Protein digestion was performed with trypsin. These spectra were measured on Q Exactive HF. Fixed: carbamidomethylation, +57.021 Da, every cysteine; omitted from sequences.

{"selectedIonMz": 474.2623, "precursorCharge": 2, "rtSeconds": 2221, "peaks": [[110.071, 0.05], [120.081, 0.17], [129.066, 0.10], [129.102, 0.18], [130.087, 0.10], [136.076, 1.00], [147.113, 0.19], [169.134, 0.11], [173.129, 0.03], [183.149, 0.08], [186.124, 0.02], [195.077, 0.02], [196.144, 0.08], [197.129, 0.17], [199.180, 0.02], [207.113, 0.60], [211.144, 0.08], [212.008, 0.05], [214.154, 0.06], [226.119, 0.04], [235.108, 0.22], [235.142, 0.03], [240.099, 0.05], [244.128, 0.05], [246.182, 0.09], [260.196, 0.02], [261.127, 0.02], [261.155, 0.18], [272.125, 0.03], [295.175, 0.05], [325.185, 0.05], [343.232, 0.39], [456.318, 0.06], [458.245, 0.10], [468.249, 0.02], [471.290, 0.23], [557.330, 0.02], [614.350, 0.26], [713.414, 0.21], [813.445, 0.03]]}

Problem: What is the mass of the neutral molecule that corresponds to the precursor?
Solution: It comes to 946.510 Da, via (m/z − 1.00728) × 2.

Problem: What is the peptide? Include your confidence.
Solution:
* AYVGVDPVK (prob. 99%)

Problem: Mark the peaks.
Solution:
136.076: Y immonium
207.113: a2+
343.232: y3+
614.350: y6+
235.108: b2+
713.414: y7+
147.113: y1+
129.102: y1-H2O+
197.129: PV internal
169.134: PV-CO internal
130.087: y1-NH3+
246.182: y2+
272.125: GVD internal
557.330: y5+